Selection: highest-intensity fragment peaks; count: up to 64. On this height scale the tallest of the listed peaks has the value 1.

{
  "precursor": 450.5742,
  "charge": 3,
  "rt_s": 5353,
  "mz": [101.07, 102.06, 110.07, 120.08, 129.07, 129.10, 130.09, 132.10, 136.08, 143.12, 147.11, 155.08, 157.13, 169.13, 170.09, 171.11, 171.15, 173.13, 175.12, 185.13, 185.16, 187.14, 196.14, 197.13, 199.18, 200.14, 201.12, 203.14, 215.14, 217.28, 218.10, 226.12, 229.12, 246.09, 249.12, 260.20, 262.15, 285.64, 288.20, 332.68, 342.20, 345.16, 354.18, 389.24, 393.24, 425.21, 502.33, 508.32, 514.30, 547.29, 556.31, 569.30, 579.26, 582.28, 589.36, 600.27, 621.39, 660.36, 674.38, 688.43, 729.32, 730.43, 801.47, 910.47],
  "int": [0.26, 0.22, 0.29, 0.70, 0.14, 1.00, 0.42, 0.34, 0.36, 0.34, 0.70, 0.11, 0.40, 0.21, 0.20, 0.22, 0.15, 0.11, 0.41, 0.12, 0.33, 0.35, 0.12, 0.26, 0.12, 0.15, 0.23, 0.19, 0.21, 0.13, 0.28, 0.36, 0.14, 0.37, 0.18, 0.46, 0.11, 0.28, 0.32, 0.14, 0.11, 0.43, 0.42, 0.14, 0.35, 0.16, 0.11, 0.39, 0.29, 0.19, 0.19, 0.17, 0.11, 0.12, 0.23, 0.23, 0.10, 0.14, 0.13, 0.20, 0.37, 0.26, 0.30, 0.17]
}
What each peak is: Imm-Q 101.07, Imm-E 102.06, Imm-F 120.08, y_1-H2O+ 129.10, y_1-NH3+ 130.09, y_1+ 147.11, b_3-NH3++ 170.09, y_2+ 260.20, y_4+ 508.32, b_5+ 600.27, y_5+ 621.39, b_6+ 729.32
Sequence: AQREDELTFIK (prob. 99%)
PTMs: none
Molecular formula: C59H96N16O20
Error: +1.5 ppm
Share of listed intensity explained: 30%
Bond coverage: 5 of 10
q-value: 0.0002
Observed mass: 1348.701 Da

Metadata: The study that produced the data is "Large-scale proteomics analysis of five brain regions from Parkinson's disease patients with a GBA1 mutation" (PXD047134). The material is from Homo sapiens. Conditions of this sample: material: brain tissue; clinical group: control. The enzyme used for digestion was trypsin. Recorded with HCD fragmentation (instrument: Q Exactive HF).